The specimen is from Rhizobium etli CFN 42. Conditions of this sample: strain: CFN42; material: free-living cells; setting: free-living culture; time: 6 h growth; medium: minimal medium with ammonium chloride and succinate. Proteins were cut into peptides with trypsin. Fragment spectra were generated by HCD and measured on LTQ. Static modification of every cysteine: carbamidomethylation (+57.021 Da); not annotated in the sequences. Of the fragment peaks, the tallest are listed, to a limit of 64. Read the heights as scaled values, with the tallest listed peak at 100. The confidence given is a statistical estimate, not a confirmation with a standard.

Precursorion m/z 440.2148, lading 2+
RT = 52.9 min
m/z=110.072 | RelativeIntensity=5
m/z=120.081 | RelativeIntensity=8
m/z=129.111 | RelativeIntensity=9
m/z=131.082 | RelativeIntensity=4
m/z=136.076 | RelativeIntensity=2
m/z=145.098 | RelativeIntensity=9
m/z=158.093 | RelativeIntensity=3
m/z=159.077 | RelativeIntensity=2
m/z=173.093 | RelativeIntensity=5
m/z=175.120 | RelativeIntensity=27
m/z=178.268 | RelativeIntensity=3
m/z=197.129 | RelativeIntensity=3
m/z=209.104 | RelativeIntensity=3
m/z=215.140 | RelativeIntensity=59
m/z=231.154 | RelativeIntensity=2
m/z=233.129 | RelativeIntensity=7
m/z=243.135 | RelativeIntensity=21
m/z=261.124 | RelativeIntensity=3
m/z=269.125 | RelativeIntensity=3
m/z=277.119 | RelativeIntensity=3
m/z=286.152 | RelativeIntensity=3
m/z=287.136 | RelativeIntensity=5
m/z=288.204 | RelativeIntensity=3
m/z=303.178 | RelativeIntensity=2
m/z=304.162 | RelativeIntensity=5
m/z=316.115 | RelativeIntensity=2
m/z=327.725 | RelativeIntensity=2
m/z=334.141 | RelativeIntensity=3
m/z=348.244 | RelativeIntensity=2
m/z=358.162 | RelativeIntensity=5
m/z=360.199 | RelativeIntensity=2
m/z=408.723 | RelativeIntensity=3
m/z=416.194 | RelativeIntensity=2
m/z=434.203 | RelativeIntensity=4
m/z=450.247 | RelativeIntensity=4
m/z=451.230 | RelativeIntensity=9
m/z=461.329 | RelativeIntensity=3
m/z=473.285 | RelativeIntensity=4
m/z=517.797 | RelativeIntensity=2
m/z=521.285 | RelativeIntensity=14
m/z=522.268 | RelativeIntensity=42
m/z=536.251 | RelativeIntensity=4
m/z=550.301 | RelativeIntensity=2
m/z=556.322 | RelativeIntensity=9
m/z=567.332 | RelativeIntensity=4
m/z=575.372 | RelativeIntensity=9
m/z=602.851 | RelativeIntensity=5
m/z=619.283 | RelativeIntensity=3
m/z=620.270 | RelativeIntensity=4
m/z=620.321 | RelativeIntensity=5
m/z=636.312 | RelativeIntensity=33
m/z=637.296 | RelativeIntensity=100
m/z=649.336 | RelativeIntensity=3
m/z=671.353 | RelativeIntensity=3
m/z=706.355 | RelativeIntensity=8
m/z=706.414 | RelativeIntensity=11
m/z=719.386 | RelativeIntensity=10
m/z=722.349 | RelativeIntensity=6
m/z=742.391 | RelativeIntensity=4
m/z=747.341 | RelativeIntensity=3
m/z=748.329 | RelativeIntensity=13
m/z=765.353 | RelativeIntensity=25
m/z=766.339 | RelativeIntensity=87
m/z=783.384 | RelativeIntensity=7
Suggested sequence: IEDAFER
Match confidence: low
Alternative assignments: EIDAFER (very low)
Neutral mass: 878.415 Da
What each peak is (first sequence):
y5: 637.296
y6: 766.339
a2: 215.140
y4: 522.268
y1: 175.120
b2: 243.135
y6-H2O: 748.329
y3: 451.230
F immonium: 120.081
y2-NH3: 287.136
y2: 304.162
b3: 358.162
y3-NH3: 434.203
y5-NH3: 620.270
y2-H2O: 286.152
FE internal: 277.119
y1-NH3: 158.093
y5-H2O: 619.283
DAF internal: 334.141
EDA internal: 316.115